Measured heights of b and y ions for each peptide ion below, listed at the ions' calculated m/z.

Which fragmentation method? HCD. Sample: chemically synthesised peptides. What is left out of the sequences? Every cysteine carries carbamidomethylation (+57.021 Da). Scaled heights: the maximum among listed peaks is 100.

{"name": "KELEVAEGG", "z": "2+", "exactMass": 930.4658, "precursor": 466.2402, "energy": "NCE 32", "peakList": [[133.06, 100, "y2"], [599.34, 40, "b5"], [670.38, 39, "b6"], [500.27, 20, "b4"], [799.42, 16, "b7"], [258.14, 11, "b2"], [262.10, 8, "y3"], [371.23, 8, "b3"], [333.14, 6, "y4"], [335.69, 4, "b6++"], [432.21, 2, "y5"]]}

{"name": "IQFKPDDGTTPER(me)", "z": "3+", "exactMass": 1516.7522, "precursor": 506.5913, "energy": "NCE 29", "peakList": [[1001.45, 100, "y9"], [415.23, 76, "y3"], [638.81, 44, "y11++"], [242.15, 36, "b2"], [501.23, 35, "y9++"], [702.84, 31, "y12++"], [516.28, 30, "y4"], [208.12, 22, "y3++"], [565.28, 22, "y10++"], [674.35, 18, "y6"], [189.13, 12, "y1"], [789.37, 12, "y7"], [617.33, 10, "y5"], [258.64, 9, "y4++"], [901.44, 6, "b8"], [389.22, 5, "b3"], [451.22, 5, "b8++"], [904.40, 5, "y8"], [318.18, 3, "y2"], [1129.55, 3, "y10"], [729.39, 2, "b6"]]}

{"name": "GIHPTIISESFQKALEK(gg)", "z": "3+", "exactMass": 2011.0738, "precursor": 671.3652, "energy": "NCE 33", "peakList": [[308.17, 100, "b3"], [261.16, 70, "y1"], [619.36, 54, "b6"], [732.44, 42, "b7"], [755.41, 26, "b14++"], [702.41, 24, "y5"], [1035.55, 22, "b10"], [948.51, 21, "b9"], [390.20, 18, "y2"], [819.47, 18, "b8"], [1310.67, 18, "b12"], [830.47, 15, "y6"], [1064.57, 14, "y8"], [977.54, 13, "y7"], [1280.65, 13, "y10"], [503.28, 12, "y3"], [804.44, 10, "y13++"], [876.47, 10, "b16++"], [506.27, 9, "b5"], [574.32, 9, "y4"], [811.95, 9, "b15++"], [852.96, 7, "y14++"], [1182.62, 7, "b11"], [171.11, 6, "b2"], [410.24, 6, "b8++"], [1193.62, 6, "y9"], [921.49, 4, "y15++"], [518.28, 3, "b10++"], [310.18, 2, "b6++"], [405.22, 2, "b4"], [474.76, 2, "b9++"], [640.83, 2, "y10++"]]}

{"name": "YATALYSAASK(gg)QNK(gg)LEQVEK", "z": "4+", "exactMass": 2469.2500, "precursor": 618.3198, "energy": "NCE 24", "peakList": [[894.47, 100, "y14++"], [815.43, 78, "y12++"], [779.91, 75, "y11++"], [746.06, 63, "y18+++"], [976.00, 58, "y15++"], [850.95, 53, "y13++"], [235.11, 50, "b2"], [520.28, 32, "b5"], [632.33, 20, "y5"], [745.41, 20, "y6"], [596.65, 19, "y14+++"], [688.70, 19, "y16+++"], [1032.54, 19, "y16++"], [651.00, 17, "y15+++"], [736.40, 17, "y10++"], [712.37, 16, "y17+++"], [769.74, 16, "y19+++"], [503.28, 10, "y4"], [543.96, 10, "y12+++"], [683.34, 10, "b6"], [567.64, 9, "y13+++"], [551.30, 8, "y8++"], [147.11, 7, "y1"], [336.16, 6, "b3"], [407.19, 6, "b4"], [615.33, 6, "y9++"], [841.41, 6, "b8"], [276.16, 5, "y2"], [1101.59, 5, "y8"], [375.22, 4, "y3"], [494.28, 4, "y7++"], [1068.06, 3, "y17++"], [1229.65, 3, "y9"]]}

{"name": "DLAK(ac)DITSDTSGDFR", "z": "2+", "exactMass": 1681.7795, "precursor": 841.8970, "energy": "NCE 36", "peakList": [[322.19, 100, "y2"], [985.42, 53, "y9"], [1213.53, 40, "y11"], [229.12, 39, "b2"], [682.32, 39, "y6"], [884.37, 27, "y8"], [1098.51, 27, "y10"], [300.16, 13, "b3"], [175.12, 12, "y1"], [797.34, 11, "y7"], [470.26, 8, "b4"], [581.27, 8, "y5"], [1383.64, 8, "y12"], [585.29, 7, "b5"], [494.24, 4, "y4"], [1454.68, 3, "y13"], [437.21, 2, "y3"]]}

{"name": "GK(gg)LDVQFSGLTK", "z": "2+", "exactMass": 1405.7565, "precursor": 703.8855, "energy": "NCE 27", "peakList": [[1107.60, 100, "y10"], [994.52, 68, "y9"], [300.17, 40, "b2"], [780.43, 33, "y7"], [413.25, 31, "b3"], [879.49, 26, "y8"], [652.37, 25, "y6"], [675.37, 20, "y11++"], [505.30, 18, "y5"], [627.35, 17, "b5"], [248.16, 13, "y2"], [528.28, 12, "b4"], [418.27, 10, "y4"], [755.40, 7, "b6"], [147.11, 6, "y1"], [902.47, 6, "b7"], [1159.61, 5, "b10"], [361.24, 3, "y3"], [989.51, 3, "b8"], [1260.66, 3, "b11"], [1046.53, 1, "b9"]]}